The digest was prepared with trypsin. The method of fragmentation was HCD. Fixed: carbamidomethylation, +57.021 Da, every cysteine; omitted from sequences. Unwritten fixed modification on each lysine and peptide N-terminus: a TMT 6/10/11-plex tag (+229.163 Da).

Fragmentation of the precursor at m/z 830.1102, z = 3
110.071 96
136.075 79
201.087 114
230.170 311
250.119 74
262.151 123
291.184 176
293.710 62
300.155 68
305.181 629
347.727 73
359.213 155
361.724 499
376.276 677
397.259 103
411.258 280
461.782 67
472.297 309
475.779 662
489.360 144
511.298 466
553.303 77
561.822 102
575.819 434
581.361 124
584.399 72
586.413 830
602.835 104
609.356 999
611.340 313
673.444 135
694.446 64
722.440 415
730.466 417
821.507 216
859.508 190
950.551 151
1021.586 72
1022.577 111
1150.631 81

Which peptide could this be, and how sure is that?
{"ELHIVEAEAMNYEGSPIK": 0.99}

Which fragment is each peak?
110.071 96 immonium H
136.075 79 immonium Y
201.087 114 int. EA
230.170 311 whole tag
250.119 74 unknown
262.151 123 unknown
291.184 176 unknown
293.710 62 y3^2
300.155 68 int. VEA
305.181 629 b3^2
347.727 73 unknown
359.213 155 b1
361.724 499 b4^2
376.276 677 y1
397.259 103 unknown
411.258 280 b5^2
461.782 67 unknown
472.297 309 b2
475.779 662 b6^2
489.360 144 y2
511.298 466 b7^2
553.303 77 unknown
561.822 102 unknown
575.819 434 b8^2
581.361 124 a3
584.399 72 unknown
586.413 830 y3
602.835 104 unknown
609.356 999 b3
611.340 313 b9^2
673.444 135 y4
694.446 64 a4
722.440 415 b4
730.466 417 y5
821.507 216 b5
859.508 190 y6
950.551 151 b6
1021.586 72 b7
1022.577 111 y7
1150.631 81 b8

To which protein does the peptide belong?
Nucleophosmin (NPM1, P06748, Homo sapiens), residues 56 to 73; the same sequence is also encoded elsewhere (other genes: 1).

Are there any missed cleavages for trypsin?
There are none.